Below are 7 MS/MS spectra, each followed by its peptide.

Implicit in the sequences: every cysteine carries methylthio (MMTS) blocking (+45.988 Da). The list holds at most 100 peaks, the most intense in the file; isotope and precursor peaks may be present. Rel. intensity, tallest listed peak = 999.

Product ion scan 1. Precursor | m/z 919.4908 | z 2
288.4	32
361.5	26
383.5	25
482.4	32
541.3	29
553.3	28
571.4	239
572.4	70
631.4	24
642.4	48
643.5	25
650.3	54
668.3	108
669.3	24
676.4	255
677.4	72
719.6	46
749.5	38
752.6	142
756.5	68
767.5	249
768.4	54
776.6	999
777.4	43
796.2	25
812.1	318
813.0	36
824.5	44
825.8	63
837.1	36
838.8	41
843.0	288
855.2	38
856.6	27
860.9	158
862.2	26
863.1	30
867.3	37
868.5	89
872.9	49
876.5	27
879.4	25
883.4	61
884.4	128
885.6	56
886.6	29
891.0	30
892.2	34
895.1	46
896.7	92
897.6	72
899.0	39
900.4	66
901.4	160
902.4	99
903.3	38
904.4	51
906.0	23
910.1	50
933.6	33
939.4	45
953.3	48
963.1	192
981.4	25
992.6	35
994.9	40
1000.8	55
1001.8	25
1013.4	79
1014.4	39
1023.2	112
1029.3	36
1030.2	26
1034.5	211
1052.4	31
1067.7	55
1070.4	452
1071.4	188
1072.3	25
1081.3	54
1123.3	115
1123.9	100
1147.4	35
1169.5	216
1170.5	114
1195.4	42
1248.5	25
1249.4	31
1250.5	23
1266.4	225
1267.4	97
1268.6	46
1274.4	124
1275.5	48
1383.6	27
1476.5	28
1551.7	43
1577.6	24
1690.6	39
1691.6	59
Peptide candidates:
* DVAPADVVGEQNAPLTIK selected as M+1 (almost certain, 99%)
Fragment matches: 541.3 (a6); 553.3 (y5-18); 571.4 (y5); 572.4 (y5+i); 642.4 (y6); 643.5 (y6+i); 650.3 (b7-18); 668.3 (b7); 669.3 (b7+i); 756.5 (y7); 767.5 (b8 or y15-18^2); 776.6 (y15^2); 812.1 (y16^2); 824.5 (b9); 884.4 (y8); 885.6 (y8+i); 953.3 (b10); 1013.4 (y9); 1014.4 (y9+i); 1052.4 (y10-18); 1070.4 (y10); 1071.4 (y10+i); 1081.3 (b11); 1169.5 (y11); 1170.5 (y11+i); 1195.4 (b12); 1248.5 (b13-18); 1249.4 (b13-17); 1250.5 (b13-17+i); 1266.4 (b13); 1267.4 (b13+i); 1383.6 (y13); 1476.5 (b15); 1551.7 (y15); 1577.6 (b16)

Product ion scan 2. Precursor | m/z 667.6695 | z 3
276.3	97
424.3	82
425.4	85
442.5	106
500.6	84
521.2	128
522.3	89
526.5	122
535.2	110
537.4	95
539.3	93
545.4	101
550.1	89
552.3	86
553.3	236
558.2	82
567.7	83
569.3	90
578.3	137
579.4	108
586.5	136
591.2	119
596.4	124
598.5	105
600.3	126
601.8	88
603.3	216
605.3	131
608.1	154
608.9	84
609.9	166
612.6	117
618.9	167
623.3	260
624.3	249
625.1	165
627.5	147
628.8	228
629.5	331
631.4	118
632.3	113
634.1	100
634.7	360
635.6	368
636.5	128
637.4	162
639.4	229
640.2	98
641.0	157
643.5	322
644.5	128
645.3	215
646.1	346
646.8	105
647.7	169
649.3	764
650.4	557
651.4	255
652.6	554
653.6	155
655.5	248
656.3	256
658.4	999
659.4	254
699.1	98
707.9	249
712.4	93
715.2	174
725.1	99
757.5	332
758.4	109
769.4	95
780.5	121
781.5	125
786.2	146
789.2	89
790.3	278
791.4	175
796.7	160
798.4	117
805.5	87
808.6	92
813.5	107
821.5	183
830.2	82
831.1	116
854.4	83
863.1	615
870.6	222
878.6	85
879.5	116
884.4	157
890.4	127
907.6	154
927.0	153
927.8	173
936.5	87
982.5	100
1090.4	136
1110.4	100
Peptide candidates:
* WGDKVEAPVQVKEEEEK selected as M+1 (almost certain, 99%)
Fragment matches: 276.3 (y2); 442.5 (b8^2); 605.3 (b11^2 or y16^3); 608.1 (y10^2); 643.5 (y11^2); 707.9 (y12^2); 715.2 (b6); 757.5 (y13^2); 786.2 (b7); 798.4 (b14^2); 821.5 (y14^2); 863.1 (b15^2); 890.4 (y7); 907.6 (y16^2); 982.5 (b9)

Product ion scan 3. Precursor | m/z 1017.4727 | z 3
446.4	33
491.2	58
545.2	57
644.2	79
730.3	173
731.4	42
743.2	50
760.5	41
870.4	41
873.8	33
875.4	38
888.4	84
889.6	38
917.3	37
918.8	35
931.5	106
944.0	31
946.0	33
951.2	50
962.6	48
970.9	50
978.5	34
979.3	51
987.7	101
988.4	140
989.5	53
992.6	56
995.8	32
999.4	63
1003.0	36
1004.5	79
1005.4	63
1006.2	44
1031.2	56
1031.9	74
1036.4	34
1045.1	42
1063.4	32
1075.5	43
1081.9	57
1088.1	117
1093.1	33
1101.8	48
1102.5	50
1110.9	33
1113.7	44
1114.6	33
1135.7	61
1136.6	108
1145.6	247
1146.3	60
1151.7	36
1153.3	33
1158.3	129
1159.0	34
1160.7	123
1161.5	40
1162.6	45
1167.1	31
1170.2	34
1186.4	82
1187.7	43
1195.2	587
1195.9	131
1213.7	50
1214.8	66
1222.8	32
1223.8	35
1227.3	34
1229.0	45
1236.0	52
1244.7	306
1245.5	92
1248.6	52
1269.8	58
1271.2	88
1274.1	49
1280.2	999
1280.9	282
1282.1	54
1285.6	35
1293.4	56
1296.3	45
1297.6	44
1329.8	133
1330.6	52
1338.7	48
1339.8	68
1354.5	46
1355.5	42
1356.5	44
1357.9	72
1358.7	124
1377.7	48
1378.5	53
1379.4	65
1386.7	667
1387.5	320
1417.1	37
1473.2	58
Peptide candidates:
* NYGGVAVVDLSLDDFKGM[+15.9949]CDGTPFPITR selected as M+1 (almost certain, 99%)
Fragment matches: 491.2 (b5); 730.3 (y6); 731.4 (y6+i); 875.4 (b9); 888.4 (y8); 889.6 (y8+i); 931.5 (y16^2); 987.7 (y17^2); 988.4 (b10); 989.5 (b10+i); 1075.5 (b11); 1088.1 (y19^2); 1136.6 (y20-18^2); 1145.6 (y20^2); 1160.7 (b22^2); 1186.4 (y21-18^2 or y21-17^2); 1195.2 (y21^2); 1244.7 (y22^2); 1271.2 (y23-18^2); 1280.2 (y23^2); 1329.8 (y24^2); 1356.5 (y12); 1386.7 (y26^2)

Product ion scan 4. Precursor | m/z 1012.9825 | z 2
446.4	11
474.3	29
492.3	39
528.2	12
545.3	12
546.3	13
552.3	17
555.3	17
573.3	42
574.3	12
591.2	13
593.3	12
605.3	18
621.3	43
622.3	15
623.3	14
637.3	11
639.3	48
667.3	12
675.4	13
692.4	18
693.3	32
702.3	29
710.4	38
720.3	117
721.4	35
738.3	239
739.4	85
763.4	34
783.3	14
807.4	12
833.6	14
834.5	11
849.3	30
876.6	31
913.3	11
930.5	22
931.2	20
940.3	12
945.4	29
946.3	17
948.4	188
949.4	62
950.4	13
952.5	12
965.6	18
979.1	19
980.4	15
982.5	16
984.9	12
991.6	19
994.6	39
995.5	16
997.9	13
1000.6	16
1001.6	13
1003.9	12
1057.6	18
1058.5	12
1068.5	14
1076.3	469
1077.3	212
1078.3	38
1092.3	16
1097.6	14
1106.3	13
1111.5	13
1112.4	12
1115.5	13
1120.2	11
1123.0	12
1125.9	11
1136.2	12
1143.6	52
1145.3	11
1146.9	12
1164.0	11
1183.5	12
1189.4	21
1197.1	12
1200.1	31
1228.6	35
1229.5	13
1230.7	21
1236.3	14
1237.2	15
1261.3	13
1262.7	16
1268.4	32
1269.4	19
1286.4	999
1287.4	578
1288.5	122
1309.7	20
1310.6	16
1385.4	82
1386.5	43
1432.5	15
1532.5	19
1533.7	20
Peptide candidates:
* TGFADFVPIPSEGTSDEVR selected as M+1 (highly likely, 90%)
Fragment matches: 474.3 (b5-18); 492.3 (b5); 621.3 (b6-18); 622.3 (b6-18+i); 639.3 (b6); 693.3 (y13^2); 710.4 (a7); 720.3 (b7-18); 721.4 (b7-18+i); 738.3 (b7); 739.4 (b7+i); 763.4 (y7); 930.5 (b9-18); 948.4 (b9); 949.4 (b9+i); 1076.3 (y10); 1077.3 (y10+i); 1189.4 (y11); 1286.4 (y12); 1287.4 (y12+i); 1385.4 (y13); 1386.5 (y13+i)

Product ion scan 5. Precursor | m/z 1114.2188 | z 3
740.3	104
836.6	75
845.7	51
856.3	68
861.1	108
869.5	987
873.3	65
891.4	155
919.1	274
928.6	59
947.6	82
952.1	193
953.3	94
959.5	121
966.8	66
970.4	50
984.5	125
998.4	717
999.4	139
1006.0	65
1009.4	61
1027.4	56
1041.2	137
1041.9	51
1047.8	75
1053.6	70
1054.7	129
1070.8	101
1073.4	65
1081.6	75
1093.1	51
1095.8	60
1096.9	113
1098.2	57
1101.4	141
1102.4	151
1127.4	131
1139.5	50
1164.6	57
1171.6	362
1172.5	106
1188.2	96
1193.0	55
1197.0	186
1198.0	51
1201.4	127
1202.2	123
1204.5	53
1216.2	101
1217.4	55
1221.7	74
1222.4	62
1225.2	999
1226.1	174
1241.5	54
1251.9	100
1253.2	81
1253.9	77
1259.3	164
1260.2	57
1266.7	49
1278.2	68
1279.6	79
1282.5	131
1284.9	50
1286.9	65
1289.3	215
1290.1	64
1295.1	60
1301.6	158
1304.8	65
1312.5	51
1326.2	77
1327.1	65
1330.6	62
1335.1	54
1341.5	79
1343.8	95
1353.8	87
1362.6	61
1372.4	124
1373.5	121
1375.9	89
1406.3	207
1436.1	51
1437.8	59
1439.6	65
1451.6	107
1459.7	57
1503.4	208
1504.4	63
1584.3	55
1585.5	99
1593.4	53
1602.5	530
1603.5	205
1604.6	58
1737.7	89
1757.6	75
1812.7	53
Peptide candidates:
* NGDELSFQPGDVIMVPISQNAEPGWLAGELR selected as M+1 (highly likely, 90%)
Fragment matches: 869.5 (y16^2); 891.4 (b8); 919.1 (y17^2); 984.5 (y18^2); 998.4 (y9); 999.4 (y9+i); 1041.2 (y19^2); 1127.4 (y10); 1171.6 (b22^2); 1225.2 (y23^2); 1241.5 (b12-18); 1259.3 (b12); 1260.2 (b12+i); 1289.3 (y24^2); 1312.5 (y12); 1341.5 (b25^2); 1362.6 (y25^2); 1372.4 (b13); 1373.5 (b13+i); 1406.3 (y26^2); 1503.4 (b14); 1504.4 (b14+i); 1602.5 (b15); 1603.5 (b15+i); 1737.7 (y16); 1812.7 (b17)

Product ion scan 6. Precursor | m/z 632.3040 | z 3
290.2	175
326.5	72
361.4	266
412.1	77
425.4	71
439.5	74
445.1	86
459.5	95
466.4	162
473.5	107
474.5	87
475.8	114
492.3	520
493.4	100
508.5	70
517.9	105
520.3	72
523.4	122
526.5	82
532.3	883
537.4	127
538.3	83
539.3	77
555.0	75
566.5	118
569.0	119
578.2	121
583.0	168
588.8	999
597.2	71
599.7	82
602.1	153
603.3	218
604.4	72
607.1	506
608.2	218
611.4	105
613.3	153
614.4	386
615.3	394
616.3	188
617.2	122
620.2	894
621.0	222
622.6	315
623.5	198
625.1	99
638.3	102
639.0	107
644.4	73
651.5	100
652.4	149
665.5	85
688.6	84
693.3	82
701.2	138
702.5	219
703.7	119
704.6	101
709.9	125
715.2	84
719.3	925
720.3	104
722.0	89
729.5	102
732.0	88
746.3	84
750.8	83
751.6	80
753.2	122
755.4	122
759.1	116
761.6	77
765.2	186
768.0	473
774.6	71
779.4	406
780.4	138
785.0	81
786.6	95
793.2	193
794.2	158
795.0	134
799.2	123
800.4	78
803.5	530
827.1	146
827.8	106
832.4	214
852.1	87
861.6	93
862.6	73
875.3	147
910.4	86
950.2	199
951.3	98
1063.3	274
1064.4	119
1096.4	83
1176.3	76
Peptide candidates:
* CM[+15.9949]QTVPVELLVQMAN[+0.9840]R (highly likely, 95%)
Fragment matches: 290.2 (y2); 473.5 (y8^2); 475.8 (b8^2); 492.3 (y4); 493.4 (y4+i); 532.3 (b9^2); 588.8 (b10^2); 597.2 (a5); 607.1 (b5-18); 608.2 (b5-18+i); 620.2 (y5); 621.0 (y5+i); 625.1 (b5); 638.3 (b11^2); 702.5 (b12^2); 719.3 (y6); 720.3 (y6+i); 768.0 (b13^2); 803.5 (b14^2); 832.4 (y7); 950.2 (b8); 951.3 (b8+i); 1063.3 (b9); 1064.4 (b9+i); 1176.3 (b10)

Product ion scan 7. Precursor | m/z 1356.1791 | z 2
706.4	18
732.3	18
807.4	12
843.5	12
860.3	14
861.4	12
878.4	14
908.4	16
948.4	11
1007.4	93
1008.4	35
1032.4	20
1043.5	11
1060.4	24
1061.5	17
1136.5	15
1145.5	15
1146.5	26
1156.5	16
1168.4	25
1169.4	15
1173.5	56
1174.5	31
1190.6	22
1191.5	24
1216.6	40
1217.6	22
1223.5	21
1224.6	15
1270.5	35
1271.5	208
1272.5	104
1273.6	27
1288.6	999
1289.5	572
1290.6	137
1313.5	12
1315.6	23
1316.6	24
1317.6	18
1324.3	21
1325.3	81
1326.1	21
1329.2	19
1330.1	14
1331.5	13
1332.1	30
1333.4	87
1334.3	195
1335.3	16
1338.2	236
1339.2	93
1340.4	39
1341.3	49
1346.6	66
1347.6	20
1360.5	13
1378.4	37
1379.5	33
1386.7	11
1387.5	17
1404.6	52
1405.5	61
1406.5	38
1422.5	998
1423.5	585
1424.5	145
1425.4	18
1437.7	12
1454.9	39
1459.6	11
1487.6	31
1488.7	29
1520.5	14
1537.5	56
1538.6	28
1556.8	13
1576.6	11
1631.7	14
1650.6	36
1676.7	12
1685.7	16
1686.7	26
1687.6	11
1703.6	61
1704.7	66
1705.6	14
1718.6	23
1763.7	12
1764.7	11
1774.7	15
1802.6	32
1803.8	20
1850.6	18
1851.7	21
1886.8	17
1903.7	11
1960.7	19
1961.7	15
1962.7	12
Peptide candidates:
* RLEFWQSLIDAQSEVTTSSQQTR selected as M+1 (highly likely, 90%)
* RLEFWQ[+0.9840]SLIDAQSEVTTSSQQTR (less likely, 5%)
Fragment matches, assuming the first: 1007.4 (y9); 1008.4 (y9+i); 1060.4 (b8); 1061.5 (b8+i); 1173.5 (b9); 1174.5 (b9+i); 1223.5 (y11); 1224.6 (y11+i); 1270.5 (b10-18); 1271.5 (b10-17); 1272.5 (b10-17+i); 1288.6 (b10); 1289.5 (b10+i); 1333.4 (y12-18); 1334.3 (y12-17); 1335.3 (y12-17+i); 1346.6 (precursor-18^2); 1404.6 (y13-18); 1405.5 (y13-17); 1406.5 (y13-17+i); 1422.5 (y13); 1423.5 (y13+i); 1487.6 (b12); 1488.7 (b12+i); 1537.5 (y14); 1538.6 (y14+i); 1650.6 (y15); 1686.7 (b14-17); 1687.6 (b14-17+i); 1703.6 (b14); 1704.7 (b14+i); 1802.6 (b15); 1803.8 (b15+i)

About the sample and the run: The sample analysed here came from Bemisia tabaci. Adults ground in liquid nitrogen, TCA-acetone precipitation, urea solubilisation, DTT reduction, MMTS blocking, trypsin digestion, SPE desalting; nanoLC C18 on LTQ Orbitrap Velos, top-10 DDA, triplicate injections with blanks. The digesting enzyme was trypsin. Acquired on LTQ Orbitrap Velos. Low-resolution MS/MS; allow 0.5 m/z on fragment masses.